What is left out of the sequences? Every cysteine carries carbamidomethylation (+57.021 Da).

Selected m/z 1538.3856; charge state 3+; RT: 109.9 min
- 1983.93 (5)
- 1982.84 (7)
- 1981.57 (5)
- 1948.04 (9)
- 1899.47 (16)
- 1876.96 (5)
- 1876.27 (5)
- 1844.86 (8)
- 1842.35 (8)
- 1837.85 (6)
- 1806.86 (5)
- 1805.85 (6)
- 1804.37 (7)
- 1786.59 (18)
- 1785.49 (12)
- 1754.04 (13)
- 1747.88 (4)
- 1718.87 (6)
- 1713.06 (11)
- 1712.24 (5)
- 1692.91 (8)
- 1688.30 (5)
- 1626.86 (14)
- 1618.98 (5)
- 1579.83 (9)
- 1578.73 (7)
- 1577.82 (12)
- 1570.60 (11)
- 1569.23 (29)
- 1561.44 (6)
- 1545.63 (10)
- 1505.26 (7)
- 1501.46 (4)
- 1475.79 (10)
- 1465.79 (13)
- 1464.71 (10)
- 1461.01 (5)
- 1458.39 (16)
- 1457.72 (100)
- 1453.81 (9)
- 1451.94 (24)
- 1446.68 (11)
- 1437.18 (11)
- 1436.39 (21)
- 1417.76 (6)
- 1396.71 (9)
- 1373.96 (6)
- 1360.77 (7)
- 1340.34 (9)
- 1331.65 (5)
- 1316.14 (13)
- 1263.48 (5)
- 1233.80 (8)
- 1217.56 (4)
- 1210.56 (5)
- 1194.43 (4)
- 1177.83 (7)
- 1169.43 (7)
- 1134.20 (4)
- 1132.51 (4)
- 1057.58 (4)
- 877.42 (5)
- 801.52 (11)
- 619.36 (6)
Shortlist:
1) LEPGKEYLIM(ox)GLDGATYDLEGHPQ(deam)YLLDSNSWIEEMPSER	35%
2) LEPGKEYLIM(ox)GLDGATYDLEGHPQYLLDSN(deam)SWIEEMPSER	10%
3) LEPGKEYLIM(ox)GLDGATYDLEGHPQYLLDSNSWIEEMPSER selected as M+1	10%
Measured neutral mass: 4612.135 Da
Peak labels for the leading candidate: y(5) = 619.36, y(7) = 877.42, y(10) = 1263.48, y(12) = 1464.71, y(13) = 1579.83, y(14) = 1692.91, y(15) = 1805.85, y(22) 2+ = 1316.14, y(23) 2+ = 1373.96, y(30) 2+ = 1712.24, y(32) 2+ = 1842.35, b(12) = 1360.77, b(13) = 1475.79, b(18) = 1982.84, b(13)-H2O or y(38) 3+ = 1457.72, y(15) 13C = 1806.86, b(18) 13C = 1983.93

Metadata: The sample was sourced from Homo sapiens. Sample details: material: blood plasma, immunodepleted of 14 abundant proteins. The digestion used trypsin. MS/MS on LTQ Orbitrap Elite, fragmentation by CID. Fragments were measured at unit resolution, so match them within 0.5 m/z.